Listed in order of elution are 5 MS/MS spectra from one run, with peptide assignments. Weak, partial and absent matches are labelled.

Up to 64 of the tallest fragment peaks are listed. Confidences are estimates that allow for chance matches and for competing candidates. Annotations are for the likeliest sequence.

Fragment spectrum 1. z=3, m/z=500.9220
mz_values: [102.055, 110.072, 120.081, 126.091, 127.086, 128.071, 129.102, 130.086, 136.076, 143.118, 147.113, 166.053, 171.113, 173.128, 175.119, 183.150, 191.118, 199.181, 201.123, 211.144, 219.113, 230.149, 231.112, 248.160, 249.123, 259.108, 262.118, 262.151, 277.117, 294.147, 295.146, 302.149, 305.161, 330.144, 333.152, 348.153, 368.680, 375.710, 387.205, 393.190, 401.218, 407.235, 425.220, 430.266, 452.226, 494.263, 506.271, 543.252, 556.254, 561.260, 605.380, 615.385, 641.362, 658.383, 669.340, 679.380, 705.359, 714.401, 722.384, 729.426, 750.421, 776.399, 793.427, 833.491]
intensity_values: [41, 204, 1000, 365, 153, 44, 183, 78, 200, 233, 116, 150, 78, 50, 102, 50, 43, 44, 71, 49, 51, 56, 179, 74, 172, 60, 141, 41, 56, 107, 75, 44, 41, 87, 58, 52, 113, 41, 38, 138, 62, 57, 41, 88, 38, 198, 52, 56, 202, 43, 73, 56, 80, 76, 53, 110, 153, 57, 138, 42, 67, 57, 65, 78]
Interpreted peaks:
- 147.113: y1
- 294.147: y2
- 407.235: y3
- 494.263: y4
- 722.384: y6
- 793.427: y7
- 277.117: b2
- 348.153: b3
- 561.260: b6
- 129.102: y1-18
- 130.086: y1-17
- 230.149: y2-64
- 430.266: y4-64
- 658.383: y6-64
- 705.359: y6-17
- 729.426: y7-64
- 776.399: y7-17
- 259.108: b2-18
- 330.144: b3-18
- 543.252: b6-18
- 102.055: a1
- 249.123: a2
- 262.118: internal GGF
- 120.081: imm F
Likeliest peptide: EFAVGGFAGK[Carbamyl]SLM[Oxidation]K, 90%

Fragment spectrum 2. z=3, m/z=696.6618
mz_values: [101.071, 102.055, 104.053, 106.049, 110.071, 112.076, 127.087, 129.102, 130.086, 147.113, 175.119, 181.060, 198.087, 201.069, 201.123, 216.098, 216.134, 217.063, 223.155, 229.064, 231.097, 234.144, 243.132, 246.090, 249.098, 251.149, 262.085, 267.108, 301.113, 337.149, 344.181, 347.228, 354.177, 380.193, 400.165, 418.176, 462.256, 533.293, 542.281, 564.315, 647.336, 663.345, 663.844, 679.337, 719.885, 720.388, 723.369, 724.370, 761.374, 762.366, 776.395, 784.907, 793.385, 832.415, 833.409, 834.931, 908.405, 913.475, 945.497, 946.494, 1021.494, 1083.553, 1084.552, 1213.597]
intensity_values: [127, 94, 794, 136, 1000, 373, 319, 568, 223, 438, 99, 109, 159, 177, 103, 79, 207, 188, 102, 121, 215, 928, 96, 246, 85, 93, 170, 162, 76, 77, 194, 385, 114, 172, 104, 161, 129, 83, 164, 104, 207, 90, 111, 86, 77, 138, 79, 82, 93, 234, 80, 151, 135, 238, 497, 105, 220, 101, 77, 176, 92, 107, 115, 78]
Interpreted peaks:
- 175.119: y1
- 564.315: y4
- 679.337: y5
- 793.385: y6
- 908.405: y7
- 1021.494: y8
- 201.123: b2
- 101.071: imm Q
- 102.055: imm E
- 104.053: imm M
Likeliest peptide: LSEM[Oxidation]FGK[Acetyl]SQIDNDEFLR via the M+1 peak, 75% or something else, 25%

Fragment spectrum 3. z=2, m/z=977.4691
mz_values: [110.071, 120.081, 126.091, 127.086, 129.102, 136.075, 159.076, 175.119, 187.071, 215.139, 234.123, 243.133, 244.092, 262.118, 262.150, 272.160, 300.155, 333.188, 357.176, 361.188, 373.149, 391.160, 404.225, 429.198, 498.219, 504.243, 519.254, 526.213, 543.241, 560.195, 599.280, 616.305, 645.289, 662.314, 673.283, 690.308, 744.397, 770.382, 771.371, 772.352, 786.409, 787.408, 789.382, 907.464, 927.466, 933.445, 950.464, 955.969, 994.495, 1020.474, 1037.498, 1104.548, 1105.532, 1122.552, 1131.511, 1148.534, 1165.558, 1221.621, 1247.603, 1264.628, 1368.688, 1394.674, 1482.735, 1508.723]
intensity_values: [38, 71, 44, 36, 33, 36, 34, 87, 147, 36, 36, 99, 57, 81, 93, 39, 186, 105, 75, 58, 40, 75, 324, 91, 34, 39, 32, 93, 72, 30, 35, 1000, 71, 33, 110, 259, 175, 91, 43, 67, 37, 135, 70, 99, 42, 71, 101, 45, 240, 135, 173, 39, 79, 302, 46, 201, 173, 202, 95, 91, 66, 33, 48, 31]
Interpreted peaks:
- 175.119: y1
- 262.150: y2
- 333.188: y3
- 404.225: y4
- 519.254: y5
- 616.305: y6
- 787.408: y7
- 950.464: y8
- 1037.498: y9
- 1165.558: y10
- 1264.628: y11
- 187.071: b2
- 300.155: b3
- 429.198: b4
- 543.241: b5
- 690.308: b6
- 789.382: b7
- 599.280: y6-17
- 770.382: y7-17
- 933.445: y8-17
- 1020.474: y9-17
- 1148.534: y10-17
- 1247.603: y11-17
- 1394.674: y12-17
- 1508.723: y13-17
- 526.213: b5-17
- 673.283: b6-17
- 771.371: b7-18
- 772.352: b7-17
- 159.076: a2
- 272.160: a3
- 662.314: a6
- 215.139: internal LE-28
- 234.123: internal NF-28
- 243.133: internal LE
- 244.092: internal EN
- 262.118: internal NF
- 357.176: internal LEN
- 361.188: internal NFV
- 373.149: internal ENF-18
- 391.160: internal ENF
- 504.243: internal LENF
- 120.081: imm F
- 136.075: imm Y
Likeliest peptide: DALENFVQSYK[Carbamyl]PDAASR, 90%

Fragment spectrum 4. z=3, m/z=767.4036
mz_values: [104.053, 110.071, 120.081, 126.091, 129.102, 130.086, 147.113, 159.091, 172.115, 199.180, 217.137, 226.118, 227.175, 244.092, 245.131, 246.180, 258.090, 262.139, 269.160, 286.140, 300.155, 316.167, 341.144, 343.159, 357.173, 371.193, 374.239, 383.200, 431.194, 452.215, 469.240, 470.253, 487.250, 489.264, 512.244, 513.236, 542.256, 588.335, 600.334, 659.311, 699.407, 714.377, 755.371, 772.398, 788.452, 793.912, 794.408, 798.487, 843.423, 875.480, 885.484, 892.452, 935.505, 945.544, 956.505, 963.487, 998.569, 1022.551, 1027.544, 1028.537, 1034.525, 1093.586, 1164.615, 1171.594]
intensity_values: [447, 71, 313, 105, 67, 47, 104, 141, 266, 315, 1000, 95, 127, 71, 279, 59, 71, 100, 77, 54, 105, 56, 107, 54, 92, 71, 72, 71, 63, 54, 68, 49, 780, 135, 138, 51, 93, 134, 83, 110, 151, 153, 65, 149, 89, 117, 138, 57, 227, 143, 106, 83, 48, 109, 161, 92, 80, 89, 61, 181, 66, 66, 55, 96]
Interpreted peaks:
- 147.113: y1
- 262.139: y2
- 487.250: y4
- 600.334: y5
- 714.377: y6
- 843.423: y7
- 956.505: y8
- 1027.544: y9
- 1171.594: y11
- 227.175: b2
- 885.484: b7
- 998.569: b8
- 793.912: b14^2
- 129.102: y1-18
- 130.086: y1-17
- 469.240: y4-18
- 199.180: a2
- 341.144: internal PQD
- 383.200: internal PK[Carbamyl]N
- 512.244: internal PK[Carbamyl]NE
- 659.311: internal PK[Carbamyl]NEF
- 772.398: internal PK[Carbamyl]NEFL
- 104.053: imm M
- 120.081: imm F
- 794.408: b14^2 isotope
Likeliest peptide: LIPK[Carbamyl]NEFLMGSALENLPQDK, 85% or something else, 15%

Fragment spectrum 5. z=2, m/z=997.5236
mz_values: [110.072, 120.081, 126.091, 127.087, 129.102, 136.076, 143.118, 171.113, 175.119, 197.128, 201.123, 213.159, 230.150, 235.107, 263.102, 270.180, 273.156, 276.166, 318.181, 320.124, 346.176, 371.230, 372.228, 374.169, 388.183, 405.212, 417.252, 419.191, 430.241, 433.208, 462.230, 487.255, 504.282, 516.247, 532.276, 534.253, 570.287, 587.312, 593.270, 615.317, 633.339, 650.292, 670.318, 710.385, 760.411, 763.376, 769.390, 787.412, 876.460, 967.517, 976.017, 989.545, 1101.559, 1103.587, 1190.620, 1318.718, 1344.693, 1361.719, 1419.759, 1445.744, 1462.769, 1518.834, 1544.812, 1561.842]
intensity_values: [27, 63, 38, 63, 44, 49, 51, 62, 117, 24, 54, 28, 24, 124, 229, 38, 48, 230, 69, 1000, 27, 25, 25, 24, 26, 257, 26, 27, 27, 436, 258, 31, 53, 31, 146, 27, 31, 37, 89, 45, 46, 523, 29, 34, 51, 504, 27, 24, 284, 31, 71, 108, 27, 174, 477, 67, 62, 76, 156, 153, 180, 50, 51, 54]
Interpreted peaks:
- 175.119: y1
- 276.166: y2
- 405.212: y3
- 462.230: y4
- 593.270: y5
- 650.292: y6
- 763.376: y7
- 876.460: y8
- 989.545: y9
- 1103.587: y10
- 1190.620: y11
- 1361.719: y12
- 1462.769: y13
- 1561.842: y14
- 263.102: b2
- 320.124: b3
- 433.208: b4
- 532.276: b5
- 388.183: y3-17
- 1344.693: y12-17
- 1445.744: y13-17
- 1544.812: y14-17
- 615.317: b6-18
- 1101.559: b10-17
- 235.107: a2
- 504.282: a5
- 143.118: internal GL-28
- 171.113: internal GL
- 201.123: internal VT
- 213.159: internal LV
- 270.180: internal GLV
- 273.156: internal TK[Carbamyl]
- 318.181: internal FGL
- 371.230: internal GLVT
- 417.252: internal FGLV
- 120.081: imm F
Likeliest peptide: DFGLVTK[Carbamyl]SNLILGMGETR, 90%

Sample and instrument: Biological source: Streptomyces coelicolor. The study maps lysine acetylation and succinylation in Streptomyces coelicolor and tests how deleting the sirtuin-type deacylases CobB1 and CobB2 changes them. Wild type was profiled for the acetylome, and wild type, ∆SccobB1 and ∆SccobB2 were quantified in three biological replicates after antibody enrichment of acetylated or succinylated peptides. Mycelium from TSB with 50 mM glucose was lysed in urea buffer with deacetylase inhibitors, TCA-precipitated and trypsin-digested. Acetyl- or succinyl-lysine peptides were enriched with antibody beads and run by nanoLC-MS/MS, data-dependent top 20, on a Q Exactive Orbitrap. Sample details: strain: M145; material: mycelium cells; medium: TSB with 50 mM glucose; time: log phase, 2 days. The protease here was trypsin. The fragmentation method was HCD, and the measurements were made on Q Exactive HF-X.